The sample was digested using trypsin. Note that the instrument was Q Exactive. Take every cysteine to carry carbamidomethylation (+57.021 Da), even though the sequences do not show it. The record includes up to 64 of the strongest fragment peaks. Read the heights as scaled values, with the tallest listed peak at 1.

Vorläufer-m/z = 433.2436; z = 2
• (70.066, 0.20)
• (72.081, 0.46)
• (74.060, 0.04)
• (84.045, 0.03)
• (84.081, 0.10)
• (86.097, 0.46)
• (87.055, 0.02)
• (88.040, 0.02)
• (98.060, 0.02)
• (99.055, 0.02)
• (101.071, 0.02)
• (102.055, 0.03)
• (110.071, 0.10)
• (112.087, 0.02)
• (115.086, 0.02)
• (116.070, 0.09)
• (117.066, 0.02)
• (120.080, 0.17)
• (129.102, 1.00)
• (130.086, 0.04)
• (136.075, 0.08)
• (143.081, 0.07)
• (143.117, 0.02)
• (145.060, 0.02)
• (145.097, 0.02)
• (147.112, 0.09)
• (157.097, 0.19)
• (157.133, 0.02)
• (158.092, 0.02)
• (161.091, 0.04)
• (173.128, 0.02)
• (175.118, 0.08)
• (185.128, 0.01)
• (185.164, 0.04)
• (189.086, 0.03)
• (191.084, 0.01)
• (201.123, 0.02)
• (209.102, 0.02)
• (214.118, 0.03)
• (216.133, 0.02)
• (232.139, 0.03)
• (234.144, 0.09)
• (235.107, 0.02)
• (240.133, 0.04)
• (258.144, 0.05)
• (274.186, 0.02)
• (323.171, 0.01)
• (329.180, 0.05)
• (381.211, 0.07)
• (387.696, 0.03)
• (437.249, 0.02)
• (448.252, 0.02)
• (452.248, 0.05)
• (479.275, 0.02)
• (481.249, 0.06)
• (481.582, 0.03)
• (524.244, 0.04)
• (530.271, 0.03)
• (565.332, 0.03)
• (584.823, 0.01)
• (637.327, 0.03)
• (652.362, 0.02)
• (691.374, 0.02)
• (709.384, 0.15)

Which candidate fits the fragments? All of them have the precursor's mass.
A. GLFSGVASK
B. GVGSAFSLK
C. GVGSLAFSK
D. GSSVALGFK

C.

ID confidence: 99%
Assigned peaks: 72.081 [Imm-V] | 84.081 [Imm-K-17] | 86.097 [Imm-L/I] | 117.066 [internal GS-28] | 120.080 [Imm-F] | 129.102 [a2] | 130.086 [y1-17] | 145.060 [internal GS] | 147.112 [y1] | 157.097 [b2] | 157.133 [internal LA-28] | 173.128 [internal SL-28] | 185.128 [internal LA] | 201.123 [internal SL] | 214.118 [b3] | 216.133 [y2-18] | 234.144 [y2] | 235.107 [internal FS] | 240.133 [internal GSL-18] | 258.144 [internal GSL] | 329.180 [internal GSLA] | 381.211 [y3] | 452.248 [y4] | 565.332 [y5] | 652.362 [y6] | 691.374 [y7-18] | 709.384 [y7]